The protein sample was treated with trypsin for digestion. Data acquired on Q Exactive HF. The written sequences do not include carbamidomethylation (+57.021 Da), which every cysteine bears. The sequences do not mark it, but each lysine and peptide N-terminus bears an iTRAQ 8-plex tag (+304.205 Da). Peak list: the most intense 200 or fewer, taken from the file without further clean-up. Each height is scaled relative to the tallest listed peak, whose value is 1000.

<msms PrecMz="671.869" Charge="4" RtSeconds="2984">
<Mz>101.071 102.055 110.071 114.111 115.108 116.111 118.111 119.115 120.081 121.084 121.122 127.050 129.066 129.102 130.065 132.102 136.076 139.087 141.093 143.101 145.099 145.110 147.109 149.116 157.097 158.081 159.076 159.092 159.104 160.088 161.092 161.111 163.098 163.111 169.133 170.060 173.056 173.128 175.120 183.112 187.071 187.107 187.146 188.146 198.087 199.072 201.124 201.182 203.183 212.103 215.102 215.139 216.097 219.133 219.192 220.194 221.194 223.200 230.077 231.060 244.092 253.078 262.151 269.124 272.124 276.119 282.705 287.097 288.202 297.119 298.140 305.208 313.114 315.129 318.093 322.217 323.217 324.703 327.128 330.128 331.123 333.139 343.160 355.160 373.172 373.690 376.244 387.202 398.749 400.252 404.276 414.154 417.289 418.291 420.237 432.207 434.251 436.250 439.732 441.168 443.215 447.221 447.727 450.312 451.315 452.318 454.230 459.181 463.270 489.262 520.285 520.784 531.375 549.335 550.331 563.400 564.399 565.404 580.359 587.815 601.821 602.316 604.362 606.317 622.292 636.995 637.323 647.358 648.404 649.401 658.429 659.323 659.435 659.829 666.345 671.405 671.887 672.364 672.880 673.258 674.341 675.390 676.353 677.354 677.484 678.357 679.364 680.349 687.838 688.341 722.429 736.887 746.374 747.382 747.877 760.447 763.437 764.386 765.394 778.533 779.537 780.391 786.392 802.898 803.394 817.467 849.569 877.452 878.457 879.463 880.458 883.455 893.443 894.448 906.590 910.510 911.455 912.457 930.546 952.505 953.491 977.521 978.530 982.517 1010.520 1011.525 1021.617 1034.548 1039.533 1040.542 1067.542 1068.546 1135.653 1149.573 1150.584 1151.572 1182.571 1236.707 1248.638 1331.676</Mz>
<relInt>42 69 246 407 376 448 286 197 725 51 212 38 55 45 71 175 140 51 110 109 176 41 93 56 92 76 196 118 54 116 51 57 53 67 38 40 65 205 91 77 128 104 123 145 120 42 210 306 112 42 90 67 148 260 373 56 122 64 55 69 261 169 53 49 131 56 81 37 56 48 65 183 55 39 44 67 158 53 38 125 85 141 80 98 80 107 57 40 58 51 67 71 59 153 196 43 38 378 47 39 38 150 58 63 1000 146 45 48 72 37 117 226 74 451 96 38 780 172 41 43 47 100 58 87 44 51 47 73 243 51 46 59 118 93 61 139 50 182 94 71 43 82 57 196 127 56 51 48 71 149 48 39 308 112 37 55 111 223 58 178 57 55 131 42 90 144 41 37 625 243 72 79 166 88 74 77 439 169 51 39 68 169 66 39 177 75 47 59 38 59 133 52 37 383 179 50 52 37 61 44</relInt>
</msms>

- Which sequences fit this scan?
  MIVDDVGDVTVTNDGATILK, probability 0.99

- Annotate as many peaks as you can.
  m/z 451.315: y1
m/z 564.399: y2
m/z 878.457: b5
m/z 549.335: b2
m/z 116.111: reporter ion
m/z 114.111: reporter ion
m/z 1149.573: b8
m/z 436.250: b1
m/z 115.108: reporter ion
m/z 118.111: reporter ion
m/z 244.092: int. DGA
m/z 648.404: b3
m/z 879.463: b5 M+1
m/z 121.122: reporter ion
m/z 119.115: reporter ion
m/z 1150.584: b8 M+1
m/z 778.533: y4
m/z 1010.520: y17-NH3^2+
m/z 565.404: y2 M+1
m/z 977.521: b6
m/z 452.318: y1 M+1
m/z 272.124: int. DVG
m/z 677.484: y3
m/z 330.128: int. VDD
m/z 763.437: b4
m/z 331.123: int. TND
m/z 282.705: y2^2+
m/z 373.172: int. GDVT
m/z 906.590: y6
m/z 978.530: b6 M+1
m/z 1248.638: b9
m/z 1034.548: b7
m/z 779.537: y4 M+1
m/z 313.114: int. TND-H2O
m/z 1021.617: y7
m/z 1331.676: b10-H2O
m/z 849.569: y5
m/z 952.505: y16-H2O^2+
m/z 443.215: int. IVDD
m/z 287.097: int. NDG
m/z 1236.707: y9
m/z 1135.653: y8

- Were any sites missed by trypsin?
  None.